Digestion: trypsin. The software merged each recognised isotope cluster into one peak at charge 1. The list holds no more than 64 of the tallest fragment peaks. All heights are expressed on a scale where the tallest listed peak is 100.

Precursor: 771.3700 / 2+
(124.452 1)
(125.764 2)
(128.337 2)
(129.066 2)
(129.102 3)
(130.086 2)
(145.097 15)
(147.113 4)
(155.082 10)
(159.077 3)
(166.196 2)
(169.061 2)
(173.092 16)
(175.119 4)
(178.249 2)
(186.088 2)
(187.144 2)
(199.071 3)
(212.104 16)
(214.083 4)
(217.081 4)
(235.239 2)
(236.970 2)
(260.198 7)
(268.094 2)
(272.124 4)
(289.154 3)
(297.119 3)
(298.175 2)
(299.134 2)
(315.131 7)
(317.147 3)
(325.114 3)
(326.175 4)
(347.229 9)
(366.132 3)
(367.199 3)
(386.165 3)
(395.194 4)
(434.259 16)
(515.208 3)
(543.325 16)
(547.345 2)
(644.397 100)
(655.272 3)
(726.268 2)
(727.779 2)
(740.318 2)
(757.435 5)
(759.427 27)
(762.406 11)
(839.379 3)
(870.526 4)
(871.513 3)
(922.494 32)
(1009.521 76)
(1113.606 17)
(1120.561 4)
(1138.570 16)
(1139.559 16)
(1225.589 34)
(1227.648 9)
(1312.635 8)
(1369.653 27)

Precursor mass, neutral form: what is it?
It is 1540.725 Da, since (m/z − 1.00728) × 2 gives that value.

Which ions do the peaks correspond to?
147.113	y1
260.198	y2
347.229	y3
434.259	y4
547.345	y5
644.397	y6
759.427	y7
922.494	y8
1009.521	y9
1138.570	y10
1225.589	y11
1312.635	y12
1369.653	y13
173.092	b2
317.147	b4
129.102	y1-H2O
130.086	y1-NH3
1120.561	y10-H2O
155.082	b2-H2O
212.104	b3-H2O
299.134	b4-H2O
386.165	b5-H2O
515.208	b6-H2O
145.097	a2
159.077	internal TG
199.071	internal SE-H2O
217.081	internal SE
298.175	internal PLS
366.132	internal SYD

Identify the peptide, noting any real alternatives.
ATGSSESYDPLSSLK (confident)

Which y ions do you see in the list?
y1, y2, y3, y4, y5, y6, y7, y8, y9, y10, y11, y12 and y13.

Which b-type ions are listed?
b2 and b4.

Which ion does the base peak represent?
What appears at m/z 644.397 is y6, namely the last 6 residues (PLSSLK), charge 1+.